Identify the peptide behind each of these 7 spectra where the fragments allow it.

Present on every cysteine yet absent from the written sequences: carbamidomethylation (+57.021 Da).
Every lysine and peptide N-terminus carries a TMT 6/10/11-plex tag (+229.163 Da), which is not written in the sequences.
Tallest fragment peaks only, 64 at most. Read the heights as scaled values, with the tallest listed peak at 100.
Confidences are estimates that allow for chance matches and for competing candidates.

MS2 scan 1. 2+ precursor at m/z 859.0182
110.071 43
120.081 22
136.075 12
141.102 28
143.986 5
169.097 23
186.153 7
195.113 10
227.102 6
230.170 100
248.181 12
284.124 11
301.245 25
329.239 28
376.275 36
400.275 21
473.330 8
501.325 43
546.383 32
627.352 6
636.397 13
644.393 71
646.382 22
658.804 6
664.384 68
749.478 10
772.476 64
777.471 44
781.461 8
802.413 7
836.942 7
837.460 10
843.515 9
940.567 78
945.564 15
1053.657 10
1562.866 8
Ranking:
* VATYLPAPEGLK: 0.99
Peaks accounted for:
376.28	y1
546.38	y3
772.48	y5
843.52	y6
940.57	y7
1053.66	y8
329.24	b1
400.28	b2
501.33	b3
664.38	b4
777.47	b5
945.56	b7
646.38	b4-18
301.25	a1
473.33	a3
636.40	a4
749.48	a5
141.10	int. PA-28
169.10	int. PA
227.10	int. PE
284.12	int. PEG
136.08	immonium Y
230.17	cleaved tag

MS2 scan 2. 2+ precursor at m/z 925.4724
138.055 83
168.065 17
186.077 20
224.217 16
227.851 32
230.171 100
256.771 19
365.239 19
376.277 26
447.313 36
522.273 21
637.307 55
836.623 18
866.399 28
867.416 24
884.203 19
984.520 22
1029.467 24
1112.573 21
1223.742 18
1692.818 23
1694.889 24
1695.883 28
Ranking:
* YEDTGAYTCIAK: 0.99
Peaks accounted for:
376.28	y1
447.31	y2
984.52	y6
1112.57	y8
522.27	b2
637.31	b3
866.40	b6
1029.47	b7
365.24	a1
230.17	cleaved tag

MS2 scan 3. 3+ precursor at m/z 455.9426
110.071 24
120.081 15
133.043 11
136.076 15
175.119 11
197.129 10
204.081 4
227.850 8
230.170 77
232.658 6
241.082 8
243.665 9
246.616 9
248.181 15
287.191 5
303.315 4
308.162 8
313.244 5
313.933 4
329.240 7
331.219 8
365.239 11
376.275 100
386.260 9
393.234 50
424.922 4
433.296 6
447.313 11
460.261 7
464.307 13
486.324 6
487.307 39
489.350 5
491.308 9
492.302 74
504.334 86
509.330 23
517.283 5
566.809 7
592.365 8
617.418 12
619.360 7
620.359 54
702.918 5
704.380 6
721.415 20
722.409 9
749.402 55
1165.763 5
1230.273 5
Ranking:
* YVQELQK: 0.98
Peaks accounted for:
376.28	y1
504.33	y2
617.42	y3
393.23	b1
492.30	b2
620.36	b3
749.40	b4
486.32	y2-18
365.24	a1
464.31	a2
592.37	a3
136.08	immonium Y
230.17	cleaved tag

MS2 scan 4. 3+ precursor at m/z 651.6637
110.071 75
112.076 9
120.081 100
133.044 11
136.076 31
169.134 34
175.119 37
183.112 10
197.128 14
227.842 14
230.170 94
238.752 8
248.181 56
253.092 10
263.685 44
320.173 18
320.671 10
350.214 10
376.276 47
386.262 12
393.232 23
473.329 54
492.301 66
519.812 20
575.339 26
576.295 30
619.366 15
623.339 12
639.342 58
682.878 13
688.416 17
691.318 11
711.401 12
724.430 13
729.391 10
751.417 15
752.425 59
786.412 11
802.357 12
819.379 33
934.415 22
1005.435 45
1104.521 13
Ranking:
* YVM(+15.99)LPVADQDQCIR: 0.99
Peaks accounted for:
175.12	y1
576.30	y4
691.32	y5
819.38	y6
934.42	y7
1005.44	y8
1104.52	y9
393.23	b1
492.30	b2
639.34	b3
752.43	b4
802.36	y6-17
575.34	b3-64
724.43	a4
133.04	immonium C(cam)
136.08	immonium Y
230.17	cleaved tag

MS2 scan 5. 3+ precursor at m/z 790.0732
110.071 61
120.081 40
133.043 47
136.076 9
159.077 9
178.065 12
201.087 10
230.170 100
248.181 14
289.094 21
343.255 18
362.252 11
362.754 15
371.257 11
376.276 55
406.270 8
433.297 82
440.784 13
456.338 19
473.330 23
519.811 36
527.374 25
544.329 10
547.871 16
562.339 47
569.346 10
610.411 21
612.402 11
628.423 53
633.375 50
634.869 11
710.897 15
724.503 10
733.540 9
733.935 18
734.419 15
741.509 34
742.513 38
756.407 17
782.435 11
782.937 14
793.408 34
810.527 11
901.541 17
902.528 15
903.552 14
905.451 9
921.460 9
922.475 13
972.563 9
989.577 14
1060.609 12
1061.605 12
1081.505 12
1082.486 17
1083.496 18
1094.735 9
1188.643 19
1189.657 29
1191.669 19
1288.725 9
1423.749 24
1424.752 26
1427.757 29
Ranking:
* LLATLCSAEVCQCAEGK: 0.99
Peaks accounted for:
376.28	y1
433.30	y2
562.34	y3
633.38	y4
793.41	y5
921.46	y6
1081.51	y7
343.26	b1
456.34	b2
527.37	b3
628.42	b4
741.51	b5
901.54	b6
1188.64	b9
544.33	y3-18
610.41	b4-18
133.04	immonium C(cam)
230.17	cleaved tag

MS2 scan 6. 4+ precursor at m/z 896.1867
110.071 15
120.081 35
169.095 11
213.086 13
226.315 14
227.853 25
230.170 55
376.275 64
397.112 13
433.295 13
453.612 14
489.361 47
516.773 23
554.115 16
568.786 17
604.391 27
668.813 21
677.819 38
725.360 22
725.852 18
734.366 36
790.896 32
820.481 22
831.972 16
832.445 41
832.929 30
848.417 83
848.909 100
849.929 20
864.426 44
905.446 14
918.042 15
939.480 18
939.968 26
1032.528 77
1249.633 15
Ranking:
* YRGDQDATMSILDISM(+15.99)MTGFAPDTDDLK: 0.45
* YRGDQDATMSILDISMM(+15.99)TGFAPDTDDLK: 0.45
The fragments leave the site open.
Peaks accounted for (top candidate):
376.28	y1
489.36	y2
604.39	y3
1032.53	y7
516.77	y7^2+
568.79	b8^2+
677.82	b10^2+
734.37	b11^2+
790.90	b12^2+
848.42	b13^2+
668.81	b10-18^2+
725.36	b11-18^2+
725.85	b11-17^2+
939.48	b15-18^2+
939.97	b15-17^2+
213.09	int. PD
120.08	immonium F
230.17	cleaved tag

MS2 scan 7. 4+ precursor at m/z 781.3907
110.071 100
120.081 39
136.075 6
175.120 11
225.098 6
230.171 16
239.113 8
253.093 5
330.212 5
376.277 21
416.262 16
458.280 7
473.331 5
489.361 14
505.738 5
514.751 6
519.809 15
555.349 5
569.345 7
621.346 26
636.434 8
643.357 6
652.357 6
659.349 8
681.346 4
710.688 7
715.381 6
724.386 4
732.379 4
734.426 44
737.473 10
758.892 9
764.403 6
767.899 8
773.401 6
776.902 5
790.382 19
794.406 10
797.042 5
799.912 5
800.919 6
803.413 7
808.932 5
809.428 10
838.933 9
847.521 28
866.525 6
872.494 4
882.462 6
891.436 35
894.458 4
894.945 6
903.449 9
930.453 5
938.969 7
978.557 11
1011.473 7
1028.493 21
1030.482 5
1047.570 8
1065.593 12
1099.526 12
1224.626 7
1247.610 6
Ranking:
* DLYILMSHTSGSAAEAFAHTMQDLQR: 0.90
Peaks accounted for:
175.12	y1
416.26	y3
659.35	y5
790.38	y6
891.44	y7
1028.49	y8
514.75	y8^2+
1099.53	y9
797.04	y22^3+
458.28	b2
621.35	b3
734.43	b4
847.52	b5
978.56	b6
1065.59	b7
652.36	b9^2+
724.39	b11^2+
767.90	b12^2+
803.41	b13^2+
838.93	b14^2+
903.45	b15^2+
938.97	b16^2+
1011.47	y8-17
505.74	y8-18^2+
1047.57	b7-18
643.36	b9-18^2+
715.38	b11-18^2+
758.89	b12-18^2+
794.41	b13-18^2+
894.46	b15-18^2+
225.10	int. SH
239.11	int. HT
110.07	immonium H
120.08	immonium F
136.08	immonium Y
230.17	cleaved tag

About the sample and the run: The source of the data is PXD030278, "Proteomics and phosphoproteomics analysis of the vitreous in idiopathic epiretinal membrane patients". Species of origin: Homo sapiens. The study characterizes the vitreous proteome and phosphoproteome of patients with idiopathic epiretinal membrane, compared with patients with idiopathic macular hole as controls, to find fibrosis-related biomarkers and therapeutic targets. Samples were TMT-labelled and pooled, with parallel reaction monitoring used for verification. Sample conditions: material: vitreous humor. Peptides were produced with trypsin as the protease. The measurements used Orbitrap Exploris 480 as the mass spectrometer and HCD for fragmentation.